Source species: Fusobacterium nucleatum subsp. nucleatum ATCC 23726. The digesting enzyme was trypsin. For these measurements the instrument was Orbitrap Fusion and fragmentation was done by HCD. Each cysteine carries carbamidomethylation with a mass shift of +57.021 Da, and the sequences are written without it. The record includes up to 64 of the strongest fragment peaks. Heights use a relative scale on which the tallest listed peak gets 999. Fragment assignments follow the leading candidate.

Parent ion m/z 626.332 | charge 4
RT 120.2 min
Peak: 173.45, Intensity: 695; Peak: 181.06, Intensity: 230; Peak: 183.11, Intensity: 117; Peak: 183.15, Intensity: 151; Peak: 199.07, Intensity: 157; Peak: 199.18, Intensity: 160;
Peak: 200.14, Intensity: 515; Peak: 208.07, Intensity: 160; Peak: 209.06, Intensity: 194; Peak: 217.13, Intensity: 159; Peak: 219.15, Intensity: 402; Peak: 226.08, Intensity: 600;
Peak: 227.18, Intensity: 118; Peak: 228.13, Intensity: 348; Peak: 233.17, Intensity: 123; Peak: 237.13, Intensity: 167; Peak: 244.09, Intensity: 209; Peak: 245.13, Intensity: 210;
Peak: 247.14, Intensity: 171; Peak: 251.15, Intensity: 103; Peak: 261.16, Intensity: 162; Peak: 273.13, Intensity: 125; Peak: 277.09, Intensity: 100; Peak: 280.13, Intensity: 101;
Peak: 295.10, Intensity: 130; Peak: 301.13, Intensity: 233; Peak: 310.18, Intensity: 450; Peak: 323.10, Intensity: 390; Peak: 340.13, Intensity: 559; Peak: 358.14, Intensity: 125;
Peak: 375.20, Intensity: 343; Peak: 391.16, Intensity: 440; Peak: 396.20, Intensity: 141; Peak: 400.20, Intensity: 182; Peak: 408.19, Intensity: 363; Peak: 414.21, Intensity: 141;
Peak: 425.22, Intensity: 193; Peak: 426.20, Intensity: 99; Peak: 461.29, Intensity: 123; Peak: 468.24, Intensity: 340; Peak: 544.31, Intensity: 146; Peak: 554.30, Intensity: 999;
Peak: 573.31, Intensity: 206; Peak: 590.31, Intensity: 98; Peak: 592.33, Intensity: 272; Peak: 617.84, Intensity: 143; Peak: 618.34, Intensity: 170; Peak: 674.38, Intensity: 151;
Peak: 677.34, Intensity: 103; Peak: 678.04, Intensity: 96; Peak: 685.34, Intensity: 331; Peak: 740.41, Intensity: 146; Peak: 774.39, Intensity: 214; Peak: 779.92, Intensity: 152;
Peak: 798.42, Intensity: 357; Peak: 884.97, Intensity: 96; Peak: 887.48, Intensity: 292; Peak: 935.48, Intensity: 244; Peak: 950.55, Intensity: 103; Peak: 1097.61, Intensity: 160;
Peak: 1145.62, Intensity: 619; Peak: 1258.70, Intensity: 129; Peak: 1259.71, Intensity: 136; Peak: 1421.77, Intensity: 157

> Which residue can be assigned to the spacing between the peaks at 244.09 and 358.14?
A difference of 114.05 is observed; it matches asparagine (N), residue mass 114.04.

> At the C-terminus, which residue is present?
Lysine, symbol K.

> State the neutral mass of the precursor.
The value is 2501.299 Da, the product of (m/z − 1.00728) and 4.

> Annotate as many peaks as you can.
310.18: y2 +YK
554.30: y4 +PF
685.34: y5 +M
798.42: y6 +L
935.48: y7 +H
468.24: y7^2+
1145.62: y9 +PL
573.31: y9^2+
1258.70: y10 +I
1421.77: y11 +Y
779.92: y12^2+ +H
678.04: y16^3+
244.09: b2 +EN
358.14: b3 +N
884.97: y14-NH3^2+
226.08: b2-H2O
340.13: b3-H2O
375.20: internal NIF
400.20: internal VHY
408.19: internal PFY
414.21: internal HYI
461.29: internal IPLH
592.33: internal PLHLM
1259.71: y10 13C

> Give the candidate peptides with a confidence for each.
ENNIFVQVHYIPLHLMPFYK, probability 0.99

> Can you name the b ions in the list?
b2 and b3.

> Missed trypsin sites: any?
None.